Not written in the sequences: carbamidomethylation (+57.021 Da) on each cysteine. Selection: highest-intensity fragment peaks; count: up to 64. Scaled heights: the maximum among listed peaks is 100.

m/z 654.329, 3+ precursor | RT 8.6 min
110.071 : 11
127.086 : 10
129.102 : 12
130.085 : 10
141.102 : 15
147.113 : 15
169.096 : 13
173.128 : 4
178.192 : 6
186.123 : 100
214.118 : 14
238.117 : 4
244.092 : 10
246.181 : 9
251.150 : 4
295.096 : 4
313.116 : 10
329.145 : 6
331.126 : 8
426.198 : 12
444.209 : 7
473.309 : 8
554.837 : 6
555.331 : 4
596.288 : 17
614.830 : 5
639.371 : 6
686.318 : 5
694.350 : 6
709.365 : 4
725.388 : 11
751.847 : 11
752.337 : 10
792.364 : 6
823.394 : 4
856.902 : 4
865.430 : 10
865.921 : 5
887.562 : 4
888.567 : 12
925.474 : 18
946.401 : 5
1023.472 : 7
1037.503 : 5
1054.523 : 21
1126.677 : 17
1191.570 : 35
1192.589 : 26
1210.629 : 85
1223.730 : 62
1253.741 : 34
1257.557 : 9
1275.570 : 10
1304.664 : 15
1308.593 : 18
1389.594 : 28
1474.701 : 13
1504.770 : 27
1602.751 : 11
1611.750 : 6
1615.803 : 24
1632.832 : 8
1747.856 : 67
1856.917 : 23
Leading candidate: NVDQSLIHEAEHDNLVK
Conf.: 99%
Explained intensity: 49% | Residues the ladder does not order: N1-V2, A10-E11, H12-D13, N14-L15
Assigned peaks:
ion	m/z
Imm-H	110.071
y1-H2O	129.102
y1-NH3	130.085
y1	147.113
a2	186.123
b2	214.118
int DQ	244.092
y2	246.181
int IH	251.150
int DQS-H2O	313.116
b3	329.145
int DQS	331.126
int DQSL	444.209
y4	473.309
y10 2+	596.288
y12 2+	709.365
y6	725.388
y15-H2O 2+	865.430
y15-NH3 2+	865.921
y8	925.474
y9	1054.523
y10	1191.570
y11	1304.664
y13	1504.770
y14-NH3	1615.803
y14	1632.832
y15	1747.856

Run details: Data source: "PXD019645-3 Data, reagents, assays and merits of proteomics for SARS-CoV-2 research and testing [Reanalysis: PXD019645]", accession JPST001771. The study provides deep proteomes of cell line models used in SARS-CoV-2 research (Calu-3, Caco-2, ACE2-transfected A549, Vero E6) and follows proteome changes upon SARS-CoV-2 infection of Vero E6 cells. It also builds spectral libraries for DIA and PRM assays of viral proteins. Cleaved with trypsin. Mass spectrometer: Orbitrap Fusion Lumos.